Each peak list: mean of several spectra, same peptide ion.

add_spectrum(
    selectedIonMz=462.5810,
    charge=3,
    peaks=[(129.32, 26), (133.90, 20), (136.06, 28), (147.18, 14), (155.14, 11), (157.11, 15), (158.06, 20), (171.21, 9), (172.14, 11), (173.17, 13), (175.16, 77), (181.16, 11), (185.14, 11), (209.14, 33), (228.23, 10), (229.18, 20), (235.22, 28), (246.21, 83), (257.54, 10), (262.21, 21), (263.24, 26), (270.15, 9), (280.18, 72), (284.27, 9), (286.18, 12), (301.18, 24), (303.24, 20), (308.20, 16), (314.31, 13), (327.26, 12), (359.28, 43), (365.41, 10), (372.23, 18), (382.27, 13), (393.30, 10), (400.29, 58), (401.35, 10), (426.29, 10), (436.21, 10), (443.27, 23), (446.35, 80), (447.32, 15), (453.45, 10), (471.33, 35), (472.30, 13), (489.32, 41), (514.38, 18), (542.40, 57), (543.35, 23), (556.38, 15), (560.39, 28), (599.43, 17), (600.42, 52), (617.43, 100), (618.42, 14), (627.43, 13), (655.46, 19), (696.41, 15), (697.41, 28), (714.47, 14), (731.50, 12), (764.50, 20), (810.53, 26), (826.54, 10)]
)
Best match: VYHAALNGNSLAR (99%)
Mods: none
Molecular formula: C60H96N20O18
Calculated monoisotopic mass: 1384.7211 Da
Explained intensity: 53%
Assignments: 175.16 [y1]; 246.21 [y2]; 359.28 [y3]; 446.35 [y4]; 560.39 [y5]; 617.43 [y6]; 731.50 [y7]; 263.24 [b2]; 400.29 [b3]; 471.33 [b4]; 542.40 [b5]; 655.46 [b6]; 826.54 [b8]; 228.23 [y2-H2O]; 229.18 [y2-NH3]; 382.27 [b3-H2O]; 235.22 [a2]; 372.23 [a3]; 443.27 [a4]; 514.38 [b10++ or a5]; 136.06 [imm. Y]; 401.35 [b3 13C]; 447.32 [y4 13C]; 472.30 [b4 13C]; 618.42 [y6 13C]

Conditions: The material is from Zea mays. Which fragmentation method? HCD. Fragment masses are of low resolution, good to about 0.5 m/z.